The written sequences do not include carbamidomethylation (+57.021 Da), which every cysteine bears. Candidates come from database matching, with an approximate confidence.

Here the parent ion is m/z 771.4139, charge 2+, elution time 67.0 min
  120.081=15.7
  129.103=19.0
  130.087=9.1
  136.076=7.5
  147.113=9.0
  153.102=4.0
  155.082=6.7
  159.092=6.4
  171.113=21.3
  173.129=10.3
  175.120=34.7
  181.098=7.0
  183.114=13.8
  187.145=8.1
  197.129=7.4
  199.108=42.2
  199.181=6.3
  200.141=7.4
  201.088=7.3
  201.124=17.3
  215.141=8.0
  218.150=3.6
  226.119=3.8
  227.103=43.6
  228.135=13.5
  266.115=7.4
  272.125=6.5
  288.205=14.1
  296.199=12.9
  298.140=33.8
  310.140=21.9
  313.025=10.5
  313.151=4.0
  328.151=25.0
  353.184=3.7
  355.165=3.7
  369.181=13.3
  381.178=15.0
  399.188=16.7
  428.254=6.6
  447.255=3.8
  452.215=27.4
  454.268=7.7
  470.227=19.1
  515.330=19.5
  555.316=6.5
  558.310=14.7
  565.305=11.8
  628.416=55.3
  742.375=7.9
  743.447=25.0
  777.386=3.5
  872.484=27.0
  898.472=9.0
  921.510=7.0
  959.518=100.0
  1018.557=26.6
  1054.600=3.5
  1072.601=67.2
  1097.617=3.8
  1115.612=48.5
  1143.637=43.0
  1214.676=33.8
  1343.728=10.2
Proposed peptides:
1. TPEAALSEDINLIR | almost certain
Mods: none
Error: +2.3 ppm
Explained intensity: 73%
Peaks accounted for:
- 175.120: y1
- 288.205: y2
- 515.330: y4
- 628.416: y5
- 743.447: y6
- 872.484: y7
- 959.518: y8
- 1072.601: y9
- 1143.637: y10
- 1214.676: y11
- 1343.728: y12
- 199.108: b2
- 328.151: b3
- 399.188: b4
- 470.227: b5
- 1054.600: y9-H2O
- 181.098: b2-H2O
- 310.140: b3-H2O
- 381.178: b4-H2O
- 452.215: b5-H2O
- 565.305: b6-H2O
- 171.113: a2
- 173.129: internal-LS-CO
- 183.114: internal-LS-H2O
- 200.141: internal-IN-CO
- 201.088: internal-EA
- 201.124: internal-LS
- 227.103: internal-PE
- 228.135: internal-IN
- 272.125: internal-EAA
- 298.140: internal-PEA
- 369.181: internal-PEAA

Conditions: Sample: Homo sapiens. Dissociation method: HCD.